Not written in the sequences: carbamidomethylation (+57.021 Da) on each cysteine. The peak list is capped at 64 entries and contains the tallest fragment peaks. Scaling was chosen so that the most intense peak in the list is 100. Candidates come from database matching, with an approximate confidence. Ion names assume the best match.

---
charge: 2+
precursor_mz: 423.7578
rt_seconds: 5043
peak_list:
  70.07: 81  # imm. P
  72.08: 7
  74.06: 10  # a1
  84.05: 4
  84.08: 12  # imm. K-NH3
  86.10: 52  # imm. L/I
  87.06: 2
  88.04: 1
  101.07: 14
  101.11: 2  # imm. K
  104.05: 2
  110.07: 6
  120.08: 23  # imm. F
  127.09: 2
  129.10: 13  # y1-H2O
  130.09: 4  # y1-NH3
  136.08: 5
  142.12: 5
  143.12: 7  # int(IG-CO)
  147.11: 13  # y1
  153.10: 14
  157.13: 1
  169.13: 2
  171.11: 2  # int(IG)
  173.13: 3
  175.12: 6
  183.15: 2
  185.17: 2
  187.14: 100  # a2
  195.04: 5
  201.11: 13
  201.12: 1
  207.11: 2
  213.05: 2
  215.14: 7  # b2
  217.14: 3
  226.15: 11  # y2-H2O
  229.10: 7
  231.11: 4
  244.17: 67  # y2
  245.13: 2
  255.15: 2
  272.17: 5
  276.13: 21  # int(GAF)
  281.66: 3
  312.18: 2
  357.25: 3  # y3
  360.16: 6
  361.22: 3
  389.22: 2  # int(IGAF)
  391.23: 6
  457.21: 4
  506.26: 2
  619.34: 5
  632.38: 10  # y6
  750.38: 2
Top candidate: TIGAFLPK, probability 0.90
PTMs: none; Monoisotopic mass: 845.5011 Da; Intensity explained: 73%; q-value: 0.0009; Residues the ladder does not order: T1-I2, G3-F5

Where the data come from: The sample originates from Glycine max. Recorded for this sample: material: leaf; setting: growth chamber, vermiculite; time: 28 days after planting. Proteins were proteolysed with trypsin. The mass spectrometer was Q Exactive HF.